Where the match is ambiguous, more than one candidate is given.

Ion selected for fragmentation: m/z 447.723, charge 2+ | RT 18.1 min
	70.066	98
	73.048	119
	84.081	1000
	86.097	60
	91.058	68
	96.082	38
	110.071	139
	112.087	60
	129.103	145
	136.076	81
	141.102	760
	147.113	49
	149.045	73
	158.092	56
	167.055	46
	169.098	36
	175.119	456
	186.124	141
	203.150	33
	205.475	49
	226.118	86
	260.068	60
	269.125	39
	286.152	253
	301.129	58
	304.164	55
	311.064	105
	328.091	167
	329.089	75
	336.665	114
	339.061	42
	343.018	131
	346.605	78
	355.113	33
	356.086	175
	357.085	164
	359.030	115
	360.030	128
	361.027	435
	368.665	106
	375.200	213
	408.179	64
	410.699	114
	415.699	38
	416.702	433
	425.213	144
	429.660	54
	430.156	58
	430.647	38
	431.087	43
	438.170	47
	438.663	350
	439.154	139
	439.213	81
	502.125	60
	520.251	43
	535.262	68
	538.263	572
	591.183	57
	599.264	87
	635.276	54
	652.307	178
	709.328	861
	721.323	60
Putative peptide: [+57.0215]-KGNYAER
Confidence in the match: moderate
Runners-up: K[+57.0215]GNYAER - very low
Assigned peaks under the best match: {"Imm-K-17": 84.081, "y6": 709.328, "y4": 538.263, "y1": 175.119, "y2-18": 286.152, "y3": 375.200, "y5": 652.307, "b1": 186.124, "b2-17": 226.118, "Imm-Y": 136.076, "parent-17^2": 439.213, "Imm-R-17": 112.087, "y1-17": 158.092, "y2": 304.164, "y5-17": 635.276, "b4": 520.251}

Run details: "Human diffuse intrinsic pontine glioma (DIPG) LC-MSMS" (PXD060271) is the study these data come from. The sample originates from Homo sapiens. The study examines how H3.3K27M oncohistones drive CREB5/ID1 expression to sustain stem-like states in diffuse intrinsic pontine glioma (DIPG) cells, and how CREB5 works with the chromatin remodeler BRG1. This dataset is an anti-Flag immunoprecipitation mass spectrometry experiment in DIPG cells, comparing a Flag-tagged bait with an empty vector control. Proteins were subjected to digestion with trypsin. The peptide ions were fragmented by HCD; the mass spectrometer was Q Exactive HF.